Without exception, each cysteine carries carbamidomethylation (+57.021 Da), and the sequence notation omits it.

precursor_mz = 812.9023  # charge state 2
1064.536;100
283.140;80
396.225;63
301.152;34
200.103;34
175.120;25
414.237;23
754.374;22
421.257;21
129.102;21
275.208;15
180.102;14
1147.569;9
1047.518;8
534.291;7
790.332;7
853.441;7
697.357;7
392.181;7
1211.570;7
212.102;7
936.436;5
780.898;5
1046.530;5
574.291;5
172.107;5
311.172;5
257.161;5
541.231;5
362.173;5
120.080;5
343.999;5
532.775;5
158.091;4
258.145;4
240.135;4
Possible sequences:
1. [Carbamyl]-GVTLM[Oxidation]PNVGYGSDKK, probable, 90%
Molecular formula: C69H113N19O24S; Monoisotopic mass: 1623.7927 Da; Error: -1.6 ppm; Matched intensity: 79%; Backbone bonds with an ion: 9 of 14; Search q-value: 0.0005; Precursor neutral mass: 1623.790 Da; Stretches of unproven order: G1-V2, P6-N7, G11-D13
Peaks accounted for:
1064.536;100 (y10)
283.140;80 (b3-H2O)
396.225;63 (b4-H2O)
301.152;34 (b3)
200.103;34 (b2)
175.120;25 (?)
414.237;23 (b4)
754.374;22 (y7)
421.257;21 (?)
129.102;21 (y1-H2O)
275.208;15 (y2)
180.102;14 (?)
1147.569;9 (y11-CH4SO)
1047.518;8 (y10-NH3)
534.291;7 (y5)
790.332;7 (?)
853.441;7 (y8)
697.357;7 (y6)
392.181;7 (?)
1211.570;7 (y11)
212.102;7 (int(PN))
936.436;5 (?)
780.898;5 (?)
1046.530;5 (y10-H2O)
574.291;5 (?)
172.107;5 (a2)
311.172;5 (int(PNV))
257.161;5 (?)
541.231;5 (?)
362.173;5 (int(TLM[Oxidation]))
120.080;5 (?)
343.999;5 (?)
532.775;5 (y10 2+)
158.091;4 (?)
258.145;4 (?)
240.135;4 (?)

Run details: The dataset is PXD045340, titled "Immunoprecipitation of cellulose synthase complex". Species sampled: Arabidopsis thaliana. Recorded for this sample: material: seedlings; genotype: expressing LTi6b-GFP; treatment: control bait LTi6b-GFP; time: 10 days old; extract: GFP-Trap immunoprecipitation, on-bead trypsin digest. Peptides were generated by digestion with trypsin. MS2 spectra: HCD, acquired on Q Exactive.